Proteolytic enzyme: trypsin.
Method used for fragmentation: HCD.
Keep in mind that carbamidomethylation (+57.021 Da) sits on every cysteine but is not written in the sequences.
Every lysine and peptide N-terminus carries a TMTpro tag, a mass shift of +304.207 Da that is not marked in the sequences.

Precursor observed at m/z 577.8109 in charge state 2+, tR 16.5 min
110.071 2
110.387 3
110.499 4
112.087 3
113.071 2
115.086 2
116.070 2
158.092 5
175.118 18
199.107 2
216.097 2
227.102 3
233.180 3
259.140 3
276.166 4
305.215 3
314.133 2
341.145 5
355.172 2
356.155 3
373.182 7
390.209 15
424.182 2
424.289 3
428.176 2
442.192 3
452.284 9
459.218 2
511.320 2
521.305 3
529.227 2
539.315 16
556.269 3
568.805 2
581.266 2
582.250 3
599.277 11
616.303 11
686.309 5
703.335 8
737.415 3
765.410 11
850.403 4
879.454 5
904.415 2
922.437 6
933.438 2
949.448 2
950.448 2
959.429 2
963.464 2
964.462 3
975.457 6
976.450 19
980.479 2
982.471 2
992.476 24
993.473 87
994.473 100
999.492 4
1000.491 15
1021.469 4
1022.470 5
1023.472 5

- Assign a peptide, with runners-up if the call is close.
  * FSPENTR (99%)

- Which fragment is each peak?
  175.118: y1, 539.315: b2, 390.209: y3, 599.277: y5-NH3, 616.303: y5, 765.410: b4, 452.284: b1, 703.335: y6, 373.182: y3-NH3, 341.145: int(PEN), 879.454: b5, 158.092: y1-NH3, 686.309: y6-NH3, 276.166: y2, 259.140: y2-NH3, 737.415: a4, 424.289: a1, 521.305: b2-H2O, 112.087: R-NH3 immonium, 442.192: int(PENT), 305.215: cleaved tag, 963.464: b6-NH3, 428.176: int(SPEN), 314.133: int(SPE), 511.320: a2, 568.805: precursor-H2O 2+

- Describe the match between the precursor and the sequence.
  The m/z should be 577.8099 in theory, so the error is +1.7 ppm.

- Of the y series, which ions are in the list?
  y1, y2, y3, y5 and y6.